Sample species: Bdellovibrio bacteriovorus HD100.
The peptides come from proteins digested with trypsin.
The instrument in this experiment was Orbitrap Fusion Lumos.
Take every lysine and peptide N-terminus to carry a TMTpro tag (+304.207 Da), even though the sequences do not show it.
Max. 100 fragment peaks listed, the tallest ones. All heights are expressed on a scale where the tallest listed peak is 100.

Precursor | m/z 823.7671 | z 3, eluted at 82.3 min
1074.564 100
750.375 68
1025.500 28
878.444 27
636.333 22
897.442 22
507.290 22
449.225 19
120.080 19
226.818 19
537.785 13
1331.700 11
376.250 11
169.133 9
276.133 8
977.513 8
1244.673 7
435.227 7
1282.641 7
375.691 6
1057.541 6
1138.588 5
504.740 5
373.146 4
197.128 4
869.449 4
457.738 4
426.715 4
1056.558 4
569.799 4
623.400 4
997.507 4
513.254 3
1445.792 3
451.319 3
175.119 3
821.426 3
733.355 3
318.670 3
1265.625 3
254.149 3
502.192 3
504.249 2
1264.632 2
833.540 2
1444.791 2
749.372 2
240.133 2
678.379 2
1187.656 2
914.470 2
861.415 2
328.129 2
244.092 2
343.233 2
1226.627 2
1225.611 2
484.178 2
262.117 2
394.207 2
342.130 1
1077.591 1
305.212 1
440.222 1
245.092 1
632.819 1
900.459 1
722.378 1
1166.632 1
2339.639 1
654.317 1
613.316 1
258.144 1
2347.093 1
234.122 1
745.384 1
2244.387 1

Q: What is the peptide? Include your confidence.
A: AMENFQISGIPVGANQSFVR (probable, 90%) or AMENFQISGIPVGNAQSFVR (unlikely, 5%)
Two adjacent residues could be the other way round.

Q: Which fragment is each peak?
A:
| m/z | ion |
|---|---|
| 1074.564 | y10 |
| 750.375 | b4 |
| 1025.500 | b6 |
| 878.444 | y8 |
| 636.333 | b3 |
| 897.442 | b5 |
| 507.290 | b2 |
| 120.080 | imm F |
| 537.785 | y10++ |
| 1331.700 | y13 |
| 376.250 | b1 |
| 169.133 | int. PV-CO |
| 276.133 | int. FQ |
| 977.513 | y9 |
| 1244.673 | y12 |
| 1282.641 | b9 |
| 1057.541 | y10-NH3 |
| 1138.588 | b7 |
| 197.128 | int. PV |
| 869.449 | a5 |
| 1056.558 | y10-H2O |
| 997.507 | a6 |
| 1445.792 | y14 13C |
| 175.119 | y1 |
| 821.426 | y7 |
| 733.355 | b4-NH3 |
| 1265.625 | b9-H2O 13C |
| 254.149 | int. PVG |
| 1264.632 | b9-H2O |
| 1444.791 | y14 |
| 240.133 | int. ISG-H2O |
| 1187.656 | y11 |
| 861.415 | y8-NH3 |
| 244.092 | int. EN |
| 1225.611 | b8 |
| 262.117 | int. NF |
| 305.212 | whole tag |
| 722.378 | a4 |
| 258.144 | int. ISG |
| 234.122 | int. NF-CO |

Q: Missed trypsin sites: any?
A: No missed sites.

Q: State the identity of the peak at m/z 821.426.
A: mz=821.426; ion=y7; description=the last 7 residues (ANQSFVR), charge 1+